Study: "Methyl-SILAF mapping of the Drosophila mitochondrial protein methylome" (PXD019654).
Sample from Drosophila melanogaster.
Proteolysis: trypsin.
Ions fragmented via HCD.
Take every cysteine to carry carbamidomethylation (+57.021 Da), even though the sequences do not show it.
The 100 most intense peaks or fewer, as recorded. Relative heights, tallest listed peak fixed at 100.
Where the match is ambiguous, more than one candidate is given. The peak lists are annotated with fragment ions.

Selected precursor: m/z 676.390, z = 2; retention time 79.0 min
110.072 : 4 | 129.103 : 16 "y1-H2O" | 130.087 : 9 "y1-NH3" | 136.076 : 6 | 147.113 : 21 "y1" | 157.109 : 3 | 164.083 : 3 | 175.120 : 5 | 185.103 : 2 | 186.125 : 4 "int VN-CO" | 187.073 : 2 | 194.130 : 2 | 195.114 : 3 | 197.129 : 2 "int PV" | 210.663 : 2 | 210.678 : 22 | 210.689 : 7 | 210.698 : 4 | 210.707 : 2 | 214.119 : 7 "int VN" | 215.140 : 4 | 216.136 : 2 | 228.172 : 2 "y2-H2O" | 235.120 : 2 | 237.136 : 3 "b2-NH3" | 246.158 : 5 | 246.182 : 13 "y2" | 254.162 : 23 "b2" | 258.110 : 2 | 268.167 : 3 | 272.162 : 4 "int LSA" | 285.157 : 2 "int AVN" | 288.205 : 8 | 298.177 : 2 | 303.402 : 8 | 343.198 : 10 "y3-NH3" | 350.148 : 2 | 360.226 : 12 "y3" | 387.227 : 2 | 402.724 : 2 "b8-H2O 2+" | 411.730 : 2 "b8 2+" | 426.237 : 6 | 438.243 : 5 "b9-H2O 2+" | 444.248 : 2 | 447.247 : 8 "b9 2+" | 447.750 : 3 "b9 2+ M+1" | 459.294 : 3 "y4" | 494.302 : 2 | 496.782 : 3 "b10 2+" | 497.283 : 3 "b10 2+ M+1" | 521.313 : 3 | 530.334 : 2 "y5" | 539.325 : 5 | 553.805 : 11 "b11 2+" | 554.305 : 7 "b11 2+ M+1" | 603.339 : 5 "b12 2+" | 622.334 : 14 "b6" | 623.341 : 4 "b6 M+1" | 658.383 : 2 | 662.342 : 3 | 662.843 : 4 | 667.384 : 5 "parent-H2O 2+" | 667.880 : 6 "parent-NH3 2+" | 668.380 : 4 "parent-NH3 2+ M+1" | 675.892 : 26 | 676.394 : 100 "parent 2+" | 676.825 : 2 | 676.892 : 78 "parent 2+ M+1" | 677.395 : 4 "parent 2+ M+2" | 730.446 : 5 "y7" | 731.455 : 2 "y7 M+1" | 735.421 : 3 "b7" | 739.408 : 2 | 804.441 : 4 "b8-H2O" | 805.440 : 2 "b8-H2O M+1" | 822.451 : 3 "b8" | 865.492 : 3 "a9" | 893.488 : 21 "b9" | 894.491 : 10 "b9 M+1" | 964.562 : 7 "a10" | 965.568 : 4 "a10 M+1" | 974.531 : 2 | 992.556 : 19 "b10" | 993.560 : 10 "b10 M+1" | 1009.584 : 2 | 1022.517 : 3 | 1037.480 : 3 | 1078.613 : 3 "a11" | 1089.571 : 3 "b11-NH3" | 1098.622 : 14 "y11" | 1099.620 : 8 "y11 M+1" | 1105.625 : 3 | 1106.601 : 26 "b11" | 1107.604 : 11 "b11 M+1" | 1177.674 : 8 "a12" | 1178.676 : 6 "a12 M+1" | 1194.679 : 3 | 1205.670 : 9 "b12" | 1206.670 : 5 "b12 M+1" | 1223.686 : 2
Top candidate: PRPVGDLSAVNVK
Posterior probability: 99%
Formula: C59H102N18O18
Monoisotopic mass: 1350.7619 Da
Intensity explained: 76%
Cleavages seen: 8 of 12
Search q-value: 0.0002
Protein match: AT02348p (UQCR-C2, Q9VV75)
Species: Drosophila melanogaster
Peptide ends: one end was not made by the enzyme